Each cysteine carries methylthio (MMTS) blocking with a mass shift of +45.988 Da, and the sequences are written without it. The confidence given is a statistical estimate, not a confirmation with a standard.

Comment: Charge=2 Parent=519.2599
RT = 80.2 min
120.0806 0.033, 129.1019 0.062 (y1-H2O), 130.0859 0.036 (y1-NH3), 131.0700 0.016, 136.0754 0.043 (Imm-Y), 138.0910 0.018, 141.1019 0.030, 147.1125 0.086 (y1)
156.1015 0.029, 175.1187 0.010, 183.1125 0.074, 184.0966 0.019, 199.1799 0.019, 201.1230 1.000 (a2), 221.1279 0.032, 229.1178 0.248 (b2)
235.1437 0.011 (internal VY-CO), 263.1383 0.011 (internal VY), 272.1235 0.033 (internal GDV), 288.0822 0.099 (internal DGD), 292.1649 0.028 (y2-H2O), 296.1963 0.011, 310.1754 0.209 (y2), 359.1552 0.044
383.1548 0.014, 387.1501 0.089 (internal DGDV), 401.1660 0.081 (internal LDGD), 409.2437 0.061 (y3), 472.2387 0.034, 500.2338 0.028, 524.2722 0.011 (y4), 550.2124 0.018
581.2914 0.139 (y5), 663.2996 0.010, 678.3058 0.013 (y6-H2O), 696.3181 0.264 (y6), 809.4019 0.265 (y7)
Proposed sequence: DLLDGDVYK (secure, 99%)
Theoretical neutral mass: 1036.5077 Da
Matched intensity: 86%
Backbone bonds with an ion: 7 of 8
Order not shown by the fragments: D1-L2

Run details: Species: Marchantia polymorpha. Proteolysis: trypsin. Mass spectrometer Orbitrap Exploris 480, fragmentation HCD.